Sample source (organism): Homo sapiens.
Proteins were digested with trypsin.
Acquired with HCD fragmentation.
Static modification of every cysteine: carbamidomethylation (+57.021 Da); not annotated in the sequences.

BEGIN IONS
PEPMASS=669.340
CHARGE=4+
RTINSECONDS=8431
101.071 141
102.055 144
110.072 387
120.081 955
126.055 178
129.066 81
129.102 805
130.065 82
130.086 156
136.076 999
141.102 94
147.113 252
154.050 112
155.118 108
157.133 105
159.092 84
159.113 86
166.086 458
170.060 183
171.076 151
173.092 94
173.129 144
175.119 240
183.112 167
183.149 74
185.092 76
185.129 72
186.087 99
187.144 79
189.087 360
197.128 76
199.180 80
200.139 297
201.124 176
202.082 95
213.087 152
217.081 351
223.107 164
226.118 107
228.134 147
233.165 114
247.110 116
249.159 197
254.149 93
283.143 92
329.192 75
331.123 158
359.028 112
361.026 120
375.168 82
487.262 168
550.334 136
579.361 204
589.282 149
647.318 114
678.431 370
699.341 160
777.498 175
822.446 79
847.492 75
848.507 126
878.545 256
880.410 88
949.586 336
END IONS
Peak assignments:
ion	m/z
imm(E)	102.055
imm(F)	120.081
y1-H2O	129.102
y1-NH3	130.086
imm(Y)	136.076
y1	147.113
a2	189.087
y3-NH3^2+	200.139
b2	217.081
b3	331.123
y4	579.361
y5	678.431
y6	777.498
y7	878.545
y8	949.586
Potential peptides: {"SENLGQ(+0.98)GDKPDYFSSVATVVYLRK": "75%", "SENLGQGDKPDYFSSVATVVYLRK selected as M+1": "10%"}
The extra dalton could be deamidation or an isotope peak.
Species: Homo sapiens